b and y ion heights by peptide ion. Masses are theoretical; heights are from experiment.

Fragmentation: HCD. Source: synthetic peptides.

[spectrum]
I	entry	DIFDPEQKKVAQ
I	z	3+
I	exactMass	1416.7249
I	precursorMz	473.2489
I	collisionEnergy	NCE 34
#mass	abundance	ion
147.076	11	y1
218.114	7	y2
229.118	7	b2
351.219	1	y6++
415.740	2	y7++
445.277	5	y4
464.267	100	y8++
521.780	11	y9++
573.372	5	y5
595.314	16	y10++
701.430	7	y6
830.473	4	y7
927.526	7	y8

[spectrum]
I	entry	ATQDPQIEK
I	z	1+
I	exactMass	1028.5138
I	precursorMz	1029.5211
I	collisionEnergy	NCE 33
#mass	abundance	ion
147.113	2	y1
276.155	2	y2
389.239	15	y3
416.178	17	b4
513.230	2	b5
517.298	4	y4
614.351	100	y5
641.289	16	b6
729.378	7	y6
754.373	13	b7
857.436	3	y7
883.416	5	b8
958.484	1	y8

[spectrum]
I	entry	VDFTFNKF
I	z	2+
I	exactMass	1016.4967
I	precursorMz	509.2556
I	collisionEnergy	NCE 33
#mass	abundance	ion
166.086	63	y1
215.103	100	b2
294.181	63	y2
362.171	14	b3
408.224	48	y3
555.293	34	y4
656.340	58	y5
803.409	73	y6
918.436	63	y7